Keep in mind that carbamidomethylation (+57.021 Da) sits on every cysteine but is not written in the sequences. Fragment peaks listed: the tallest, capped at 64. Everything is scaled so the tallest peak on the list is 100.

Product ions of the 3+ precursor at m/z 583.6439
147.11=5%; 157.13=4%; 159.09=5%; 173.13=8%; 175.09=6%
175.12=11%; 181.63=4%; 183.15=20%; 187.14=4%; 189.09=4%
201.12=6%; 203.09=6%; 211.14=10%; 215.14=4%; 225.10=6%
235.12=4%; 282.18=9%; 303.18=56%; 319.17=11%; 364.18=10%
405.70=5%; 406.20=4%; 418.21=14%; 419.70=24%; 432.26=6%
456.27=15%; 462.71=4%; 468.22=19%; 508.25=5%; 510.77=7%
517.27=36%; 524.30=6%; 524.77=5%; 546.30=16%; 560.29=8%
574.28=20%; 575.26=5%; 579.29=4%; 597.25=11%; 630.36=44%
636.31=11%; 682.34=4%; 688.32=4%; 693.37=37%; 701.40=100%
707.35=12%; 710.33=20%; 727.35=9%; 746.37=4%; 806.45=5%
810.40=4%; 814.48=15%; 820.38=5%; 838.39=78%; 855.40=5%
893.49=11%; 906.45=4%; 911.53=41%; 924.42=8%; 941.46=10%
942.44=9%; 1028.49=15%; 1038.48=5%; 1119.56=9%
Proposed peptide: MAAGHELQPLAIVDQR
How sure: 0.99
Mods: none
Calculated mass: 1747.9039 Da
Precursor mass error: +3.4 ppm
Explained intensity: 66%
Bonds covered: 11 of 15
Protein: Gap junction protein (Gja1, Q80Z93)
Taxon: Cricetulus griseus
Stretches of unproven order: M1-A2, A3-E6
Annotated peaks: 175.12 [y(1)], 303.18 [y(2)], 418.21 [y(3)], 517.27 [y(4)], 630.36 [y(5)], 701.40 [y(6)], 814.48 [y(7)], 911.53 [y(8)], 456.27 [y(8)++], 203.09 [b(2)], 597.25 [b(6)], 710.33 [b(7)], 838.39 [b(8)], 419.70 [b(8)++], 468.22 [b(9)++], 524.77 [b(10)++], 1119.56 [b(11)], 560.29 [b(11)++], 820.38 [b(8)-H2O], 175.09 [a(2)], 682.34 [a(7)], 810.40 [a(8)], 183.15 [internal PL-CO], 211.14 [internal PL], 282.18 [internal PLA], 508.25 [internal HELQ]

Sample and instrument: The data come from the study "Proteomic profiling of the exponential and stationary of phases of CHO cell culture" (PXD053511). Sampled organism(s): Cricetulus griseus. A non-antibody-producing CHO-K1GS cell line was grown in shake flasks to compare the proteome of exponential and stationary growth phases. Cells were harvested at 96 h (exponential, n = 4 flasks) and at 168 h (stationary, n = 4 flasks) after seeding. Conditions of this sample: strain: CHO-K1GS (non-antibody producing); material: cell pellet; medium: CD FortiCHO with 4 mM L-glutamine; treatment: cycloheximide before harvest; dose: 100 µg/ml for 5 min; time: 96 h (exponential phase). The proteins underwent trypsin digestion. Instrument = Orbitrap Eclipse; fragmentation = HCD.